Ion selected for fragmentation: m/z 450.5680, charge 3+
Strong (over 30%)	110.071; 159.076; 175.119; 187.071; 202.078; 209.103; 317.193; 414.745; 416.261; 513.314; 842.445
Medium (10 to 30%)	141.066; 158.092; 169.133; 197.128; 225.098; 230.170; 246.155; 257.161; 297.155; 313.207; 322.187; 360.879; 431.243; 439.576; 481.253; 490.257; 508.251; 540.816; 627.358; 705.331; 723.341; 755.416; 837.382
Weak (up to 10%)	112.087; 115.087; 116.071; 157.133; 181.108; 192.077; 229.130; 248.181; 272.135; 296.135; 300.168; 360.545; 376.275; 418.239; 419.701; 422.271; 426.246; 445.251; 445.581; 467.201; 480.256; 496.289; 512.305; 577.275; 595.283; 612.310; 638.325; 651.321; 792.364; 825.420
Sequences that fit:
1. DALAHSQNPVAAR - 99%
Molecular formula: C56H92N20O19 | Share of listed intensity explained: 71% | Backbone bonds with an ion: 10 of 12 | Observed mass: 1348.682 Da
Fragment assignments: {"110.071": "Imm-H", "112.087": "Imm-R-NH3", "158.092": "y1-NH3", "159.076": "a2", "169.133": "internal-PV-CO", "175.119": "y1", "181.108": "internal-AH-CO", "187.071": "b2", "197.128": "internal-PV", "209.103": "internal-AH", "225.098": "internal-HS", "229.130": "y2-NH3", "246.155": "y2", "257.161": "y5(2+)", "296.135": "internal-AHS", "300.168": "y3-NH3", "317.193": "y3", "322.187": "internal-LAH", "416.261": "y4", "467.201": "internal-HSQN", "480.256": "a5", "481.253": "y9-H2O(2+)", "490.257": "y9(2+)", "496.289": "y5-NH3", "508.251": "b5", "513.314": "y5", "577.275": "b6-H2O", "595.283": "b6", "627.358": "y6", "705.331": "b7-H2O", "723.341": "b7", "755.416": "y7", "825.420": "y8-NH3", "837.382": "b8", "842.445": "y8"}

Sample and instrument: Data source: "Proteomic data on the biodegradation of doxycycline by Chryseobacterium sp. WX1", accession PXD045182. Sample origin: Chryseobacterium sp. P567. Experimental condition: strain: WX1; material: cells; time: 24 h; medium: doxycycline degradation medium. Digestion protease: trypsin. For these measurements the instrument was Orbitrap Exploris 480 and fragmentation was done by HCD.